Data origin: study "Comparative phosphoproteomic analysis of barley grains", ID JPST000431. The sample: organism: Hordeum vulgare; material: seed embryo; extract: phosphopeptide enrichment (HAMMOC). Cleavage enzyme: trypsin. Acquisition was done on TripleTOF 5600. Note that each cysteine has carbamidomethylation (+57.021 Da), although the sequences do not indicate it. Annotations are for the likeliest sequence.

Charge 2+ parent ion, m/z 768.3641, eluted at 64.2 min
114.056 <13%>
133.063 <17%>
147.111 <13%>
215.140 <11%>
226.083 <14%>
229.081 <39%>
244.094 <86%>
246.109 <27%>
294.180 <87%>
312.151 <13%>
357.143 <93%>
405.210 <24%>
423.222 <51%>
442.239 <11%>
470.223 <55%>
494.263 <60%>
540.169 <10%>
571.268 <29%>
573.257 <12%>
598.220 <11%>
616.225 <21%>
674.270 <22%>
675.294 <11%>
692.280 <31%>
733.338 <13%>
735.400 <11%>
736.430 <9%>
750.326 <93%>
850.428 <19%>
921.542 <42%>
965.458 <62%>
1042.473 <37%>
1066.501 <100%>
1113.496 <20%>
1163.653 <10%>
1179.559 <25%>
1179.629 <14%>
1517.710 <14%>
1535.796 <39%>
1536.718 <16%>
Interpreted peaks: y1 (147.111), y2 (294.180), y3 (423.222), y4 (494.263), y6 (735.400), y7 (850.428), y8 (965.458), y9 (1066.501), b1 (114.056), b2 (229.081), b3 (357.143), b4 (470.223), b5 (571.268), b9 (1042.473), b10 (1113.496), y3-H2O (405.210), internal-LT (215.140), internal-DQ (244.094)
Interpretation: [Acetyl]-ADQLTDDQIAEFK
P(correct): 99%
Theoretical neutral mass: 1534.7151 Da | Error: -1.0 ppm | Bond coverage: 11 of 12 | Precursor neutral mass: 1534.714 Da | Order taken from the database: Q8-I9